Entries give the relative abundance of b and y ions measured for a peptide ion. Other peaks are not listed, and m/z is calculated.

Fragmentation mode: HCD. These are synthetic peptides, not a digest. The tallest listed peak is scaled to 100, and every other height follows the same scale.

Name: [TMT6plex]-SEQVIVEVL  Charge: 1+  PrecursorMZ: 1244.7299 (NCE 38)
317.202[11] = b1;446.245[36] = b2;
574.303[100] = b3;673.372[85] = b4;
786.456[53] = b5;885.524[21] = b6;
1014.567[15] = b7

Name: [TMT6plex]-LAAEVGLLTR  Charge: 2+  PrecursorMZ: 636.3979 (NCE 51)
175.119[69] = y1;276.167[12] = y2;
343.254[52] = b1;389.251[6] = y3;
414.291[49] = b2;485.328[51] = b3;
502.335[3] = y4;559.356[7] = y5;
614.371[100] = b4;658.425[13] = y6;
713.440[20] = b5;770.461[41] = b6;
787.467[2] = y7;858.504[2] = y8;
883.545[2] = b7;929.541[5] = y9

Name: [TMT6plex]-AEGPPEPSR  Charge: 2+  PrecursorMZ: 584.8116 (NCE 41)
175.119[60] = y1;262.151[4] = y2;
301.207[34] = b1;341.680[1] = y6^2;
359.204[100] = y3;430.250[53] = b2;
487.271[90] = b3;584.324[38] = b4;
585.299[77] = y5;681.377[3] = b5;
682.352[18] = y6;739.373[61] = y7;
810.419[62] = b6;868.416[16] = y8

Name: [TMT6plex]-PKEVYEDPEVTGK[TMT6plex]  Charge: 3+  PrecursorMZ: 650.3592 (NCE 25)
267.676[2] = y3^2;292.684[6] = b3^2;
317.210[2] = y4^2;342.218[10] = b4^2;
376.276[7] = y1;423.750[11] = b5^2;
430.258[87] = y6^2;433.297[54] = y2;
455.318[4] = b2;487.771[11] = y7^2;
488.271[21] = b6^2;534.345[100] = y3;
545.785[84] = b7^2;584.361[8] = b3;
594.311[8] = b8^2;633.413[36] = y4;
633.824[4] = y9^2;658.832[65] = b9^2;
683.429[15] = b4;708.366[45] = b10^2;
758.890[19] = b11^2;762.456[14] = y5;
787.401[1] = b12^2;846.492[11] = b5;
859.509[56] = y6;974.536[12] = y7;
975.535[24] = b6;1090.562[73] = b7;
1103.578[7] = y8;1266.641[4] = y9;
1316.657[5] = b9;1415.726[1] = b10

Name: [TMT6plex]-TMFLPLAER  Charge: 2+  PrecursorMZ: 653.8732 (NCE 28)
175.119[100] = y1;331.218[35] = b1;
375.199[3] = y3;462.258[21] = b2;
585.336[22] = y5;609.327[31] = b3;
698.420[8] = y6;722.411[72] = b4;
845.488[17] = y7;932.548[20] = b6;
976.528[22] = y8;1003.585[12] = b7;
1132.627[28] = b8

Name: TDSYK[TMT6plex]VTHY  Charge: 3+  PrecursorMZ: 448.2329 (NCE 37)
182.081[12] = y1;217.082[57] = b2;
304.114[4] = b3;319.140[100] = y2;
420.188[27] = y3;438.761[13] = y5^2;
462.255[4] = b6^2;519.256[11] = y4;
520.292[5] = y6^2;563.808[17] = y7^2;
923.504[15] = b6

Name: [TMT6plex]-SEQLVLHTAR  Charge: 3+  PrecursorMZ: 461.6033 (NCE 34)
175.119[19] = y1;242.635[38] = y4^2;
246.156[7] = y2;299.177[13] = y5^2;
317.202[5] = b1;347.204[42] = y3;
348.711[5] = y6^2;446.245[30] = b2;
484.263[81] = y4;518.803[2] = b7^2;
574.303[100] = b3;597.347[86] = y5;
687.387[73] = b4;696.415[27] = y6;
786.456[28] = b5;809.499[5] = y7;
899.540[8] = b6

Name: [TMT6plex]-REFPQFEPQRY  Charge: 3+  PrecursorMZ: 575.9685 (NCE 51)
182.081[20] = y1;193.639[74] = b1^2;
258.161[57] = b2^2;331.695[40] = b3^2;
338.182[16] = y2;380.221[45] = b4^2;
386.271[37] = b1;444.250[86] = b5^2;
466.241[18] = y3;515.314[26] = b2;
517.785[13] = b6^2;563.294[100] = y4;
582.306[12] = b7^2;662.382[17] = b3;
692.336[10] = y5;759.435[17] = b4;
839.405[10] = y6;887.494[29] = b5;
967.463[5] = y7

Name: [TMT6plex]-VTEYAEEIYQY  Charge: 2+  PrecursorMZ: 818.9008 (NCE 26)
182.081[1] = y1;310.140[10] = y2;
329.239[1] = b1;473.203[7] = y3;
559.329[5] = b3;722.392[11] = b4;
793.429[21] = b5;922.472[23] = b6;
1051.515[100] = b7;1164.599[73] = b8;
1327.662[26] = b9

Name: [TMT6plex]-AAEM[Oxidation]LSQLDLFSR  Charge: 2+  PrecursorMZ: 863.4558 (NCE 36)
175.119[23] = y1;262.151[7] = y2;
301.207[36] = b1;372.244[24] = b2;
409.219[7] = y3;501.287[38] = b3;
522.303[100] = y4;637.330[8] = y5;
648.322[9] = b4;750.414[5] = y6;
761.406[9] = b5;848.439[4] = b6;
878.473[9] = y7;965.505[16] = y8;
976.497[4] = b7;1078.589[12] = y9;
1089.581[2] = b8;1204.608[9] = b9;
1317.692[1] = b10;1425.704[2] = y12

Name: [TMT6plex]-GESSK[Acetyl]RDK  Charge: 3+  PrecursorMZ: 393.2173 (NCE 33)
147.113[26] = y1;262.140[12] = y2;
287.192[43] = b1;338.193[25] = y5^2;
381.709[18] = y6^2;416.234[100] = b2;
418.241[22] = y3;458.756[12] = b6^2;
503.266[38] = b3;516.270[84] = b7^2;
588.346[40] = y4;675.378[21] = y5

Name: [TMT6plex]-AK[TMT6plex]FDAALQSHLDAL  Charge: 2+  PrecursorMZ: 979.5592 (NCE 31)
301.207[2] = b1;568.309[13] = y5;
588.363[10] = b7^2;652.392[24] = b8^2;
655.341[9] = y6;658.465[3] = b2;
695.908[35] = b9^2;764.438[51] = b10^2;
783.400[3] = y7;805.534[3] = b3;
820.980[23] = b11^2;829.459[2] = y13^2;
878.493[100] = b12^2;896.484[4] = y8;
914.012[41] = b13^2;920.561[22] = b4;
991.598[6] = b5;1038.558[5] = y10;
1062.635[11] = b6;1175.719[11] = b7;
1303.777[14] = b8;1390.809[14] = b9

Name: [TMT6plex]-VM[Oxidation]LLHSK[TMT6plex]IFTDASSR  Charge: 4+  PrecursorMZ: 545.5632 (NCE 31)
175.119[17] = y1;420.220[17] = y4;
428.602[17] = b7^3;466.297[33] = b8^3;
476.274[17] = b2;493.270[33] = y11^3;
587.344[17] = b11^3;589.358[50] = b3;
627.356[33] = y9^2;636.295[33] = y6;
670.872[100] = y10^2;702.442[33] = b4;
739.402[100] = y11^2;783.363[33] = y7

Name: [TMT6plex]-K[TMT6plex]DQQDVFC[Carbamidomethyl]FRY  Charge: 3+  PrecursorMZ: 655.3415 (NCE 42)
182.081[5] = y1;294.218[7] = b1^2;
338.182[5] = y2;351.731[81] = b2^2;
415.760[11] = b3^2;479.790[9] = b4^2;
485.251[6] = y3;537.303[100] = b5^2;
586.837[22] = b6^2;587.428[2] = b1;
645.281[6] = y4;660.372[10] = b7^2;
702.455[4] = b2;740.387[2] = b8^2;
792.350[7] = y5;813.921[2] = b9^2;
830.514[1] = b3;891.418[17] = y6;
1006.445[3] = y7;1073.599[3] = b5;
1134.504[2] = y8;1262.562[6] = y9;
1377.589[2] = y10